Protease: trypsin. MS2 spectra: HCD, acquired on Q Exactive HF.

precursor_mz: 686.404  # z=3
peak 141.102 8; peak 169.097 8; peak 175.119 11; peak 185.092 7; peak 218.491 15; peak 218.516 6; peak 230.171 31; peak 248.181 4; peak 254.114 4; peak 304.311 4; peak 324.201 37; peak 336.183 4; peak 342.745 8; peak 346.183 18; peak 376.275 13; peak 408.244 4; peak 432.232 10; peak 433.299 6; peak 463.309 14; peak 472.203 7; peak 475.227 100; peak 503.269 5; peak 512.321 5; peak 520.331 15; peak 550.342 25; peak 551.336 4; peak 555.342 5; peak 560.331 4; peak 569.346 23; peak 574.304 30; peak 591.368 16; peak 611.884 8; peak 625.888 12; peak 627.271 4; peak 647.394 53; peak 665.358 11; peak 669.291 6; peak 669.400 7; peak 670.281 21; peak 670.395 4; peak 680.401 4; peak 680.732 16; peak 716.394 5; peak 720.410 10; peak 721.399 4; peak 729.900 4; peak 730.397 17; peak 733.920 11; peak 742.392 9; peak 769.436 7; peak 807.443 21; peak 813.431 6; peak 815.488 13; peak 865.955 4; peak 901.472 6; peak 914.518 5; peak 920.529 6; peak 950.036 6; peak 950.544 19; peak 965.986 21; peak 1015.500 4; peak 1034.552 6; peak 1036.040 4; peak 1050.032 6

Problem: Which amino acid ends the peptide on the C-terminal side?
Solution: Lysine, K.

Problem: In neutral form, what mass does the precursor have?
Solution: 2056.190 Da, calculated as (m/z − 1.00728) × 3.

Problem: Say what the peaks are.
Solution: 376.275 -> y1 | 433.299 -> y2 | 520.331 -> y3 | 591.368 -> y4 | 720.410 -> y5 | 807.443 -> y6 | 920.529 -> y7 | 342.745 -> b2^2 | 512.321 -> b5^2 | 569.346 -> b6^2 | 625.888 -> b7^2 | 669.400 -> b8^2 | 733.920 -> b9^2 | 769.436 -> b10^2 | 560.331 -> b6-18^2 | 680.401 -> prec-18^3 | 680.732 -> prec-17^3 | 230.171 -> tag ion

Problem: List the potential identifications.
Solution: (+229.16)-PK(+229.16)PNQNLSEASGK(+229.16)
Confidence: 99%

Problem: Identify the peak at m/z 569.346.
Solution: The annotation at m/z 569.346 is b6^2, which stands for the first 6 residues (PKPNQN), charge 2+.

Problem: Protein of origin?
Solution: Synaptopodin (Synpo, Q9Z327), residues 700 to 712.